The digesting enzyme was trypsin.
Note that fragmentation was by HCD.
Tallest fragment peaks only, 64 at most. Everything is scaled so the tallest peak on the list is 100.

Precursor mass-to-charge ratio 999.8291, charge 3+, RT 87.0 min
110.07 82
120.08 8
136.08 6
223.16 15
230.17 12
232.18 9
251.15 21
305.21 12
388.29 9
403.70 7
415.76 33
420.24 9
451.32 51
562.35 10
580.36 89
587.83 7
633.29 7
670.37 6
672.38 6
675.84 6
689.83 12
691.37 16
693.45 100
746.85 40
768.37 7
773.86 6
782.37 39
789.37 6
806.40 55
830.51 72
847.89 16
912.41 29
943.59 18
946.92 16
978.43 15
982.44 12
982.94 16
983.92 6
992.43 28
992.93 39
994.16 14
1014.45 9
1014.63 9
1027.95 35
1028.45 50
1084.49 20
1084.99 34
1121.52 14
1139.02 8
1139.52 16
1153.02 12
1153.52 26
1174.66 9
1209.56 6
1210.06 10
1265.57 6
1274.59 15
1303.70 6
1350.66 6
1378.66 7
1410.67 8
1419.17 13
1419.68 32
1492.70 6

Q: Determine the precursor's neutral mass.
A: It is 2996.465 Da, since (m/z − 1.00728) × 3 gives that value.

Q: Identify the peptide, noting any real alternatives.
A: {"[TMTpro]-DRDDWESGLNAMEC[Carbamidomethyl]ALHLEK[TMTpro]": "secure"}

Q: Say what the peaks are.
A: 451.32 y1, 580.36 y2, 693.45 y3, 830.51 y4, 415.76 y4++, 943.59 y5, 1014.63 y6, 1174.66 y7, 587.83 y7++, 1303.70 y8, 420.24 b1, 691.37 b3, 806.40 b4, 403.70 b4++, 1121.52 b6, 1265.57 b8, 633.29 b8++, 1378.66 b9, 689.83 b9++, 1492.70 b10, 746.85 b10++, 782.37 b11++, 847.89 b12++, 912.41 b13++, 992.43 b14++, 1027.95 b15++, 1084.49 b16++, 1153.02 b17++, 1209.56 b18++, 562.35 y2-H2O, 789.37 b4-NH3, 773.86 b11-NH3++, 983.92 b14-NH3++, 1350.66 a9, 994.16 parent-NH3+++, 223.16 int(LH-CO), 251.15 int(LH), 110.07 Imm-H, 305.21 tag ion, 992.93 b14++ iso1, 1028.45 b15++ iso1, 1084.99 b16++ iso1, 1153.52 b17++ iso1, 1210.06 b18++ iso1

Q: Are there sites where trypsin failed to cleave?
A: Number missed: 1, directly after R2.

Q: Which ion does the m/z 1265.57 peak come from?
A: Identity of m/z 1265.57: b8 - the first 8 residues (DRDDWESG), charge 1+.